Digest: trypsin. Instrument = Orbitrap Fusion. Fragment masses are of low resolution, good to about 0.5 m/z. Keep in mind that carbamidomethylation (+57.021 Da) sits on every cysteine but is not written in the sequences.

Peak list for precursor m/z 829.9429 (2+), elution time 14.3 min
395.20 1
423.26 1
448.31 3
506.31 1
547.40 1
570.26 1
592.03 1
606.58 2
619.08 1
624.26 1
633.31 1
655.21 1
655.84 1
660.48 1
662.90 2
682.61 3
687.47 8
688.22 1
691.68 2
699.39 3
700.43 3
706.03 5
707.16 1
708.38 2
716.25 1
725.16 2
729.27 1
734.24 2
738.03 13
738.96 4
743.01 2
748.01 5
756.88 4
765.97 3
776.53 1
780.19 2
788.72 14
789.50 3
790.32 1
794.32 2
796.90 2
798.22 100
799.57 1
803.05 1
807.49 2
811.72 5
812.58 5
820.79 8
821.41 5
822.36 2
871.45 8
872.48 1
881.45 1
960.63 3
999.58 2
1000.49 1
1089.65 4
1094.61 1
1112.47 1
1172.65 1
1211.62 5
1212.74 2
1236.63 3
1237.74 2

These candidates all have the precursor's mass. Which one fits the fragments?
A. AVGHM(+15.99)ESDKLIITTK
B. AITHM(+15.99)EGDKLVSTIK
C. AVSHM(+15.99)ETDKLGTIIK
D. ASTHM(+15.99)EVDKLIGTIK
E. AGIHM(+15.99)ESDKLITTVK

B
How many b and y ions match? 6 for A, 22 for B, 5 for C, 3 for D and 8 for E.

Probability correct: 0.99
Labelled peaks: 448.31 (y4), 788.72 (y7), 960.63 (y9), 1089.65 (y10), 1236.63 (y11), 687.47 (y12 2+), 738.03 (y13 2+), 699.39 (b6), 871.45 (b8), 1211.62 (b11), 820.79 (precursor-H2O 2+), 872.48 (b8 13C), 1212.74 (b11 13C), 1237.74 (y11 13C)